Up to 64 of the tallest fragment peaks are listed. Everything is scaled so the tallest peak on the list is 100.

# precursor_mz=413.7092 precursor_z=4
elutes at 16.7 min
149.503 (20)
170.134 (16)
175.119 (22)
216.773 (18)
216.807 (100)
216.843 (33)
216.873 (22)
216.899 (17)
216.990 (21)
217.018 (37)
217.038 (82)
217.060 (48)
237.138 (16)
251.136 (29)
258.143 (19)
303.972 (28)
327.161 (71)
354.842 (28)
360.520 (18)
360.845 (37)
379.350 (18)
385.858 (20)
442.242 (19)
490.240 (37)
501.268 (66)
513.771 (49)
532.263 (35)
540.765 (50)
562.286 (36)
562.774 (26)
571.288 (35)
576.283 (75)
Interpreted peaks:
251.136,y4^2+
258.143,y2-NH3
327.161,b8^3+
360.845,b9^3+
442.242,b4
490.240,b8^2+
501.268,y4
540.765,b9^2+
571.288,b5
576.283,b10^2+
Sequence: DRGLEHRDTAPEQK
Estimated confidence: 90%
Modifications: none
Theoretical neutral mass: 1650.8074 Da
Cleavages seen: 5 of 13

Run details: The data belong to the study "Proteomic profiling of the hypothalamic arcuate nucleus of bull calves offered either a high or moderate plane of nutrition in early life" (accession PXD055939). Species sampled: Bos taurus. Recorded for this sample: material: hypothalamic arcuate nucleus. Protease: trypsin. Spectra from Q Exactive HF, fragmentation method HCD.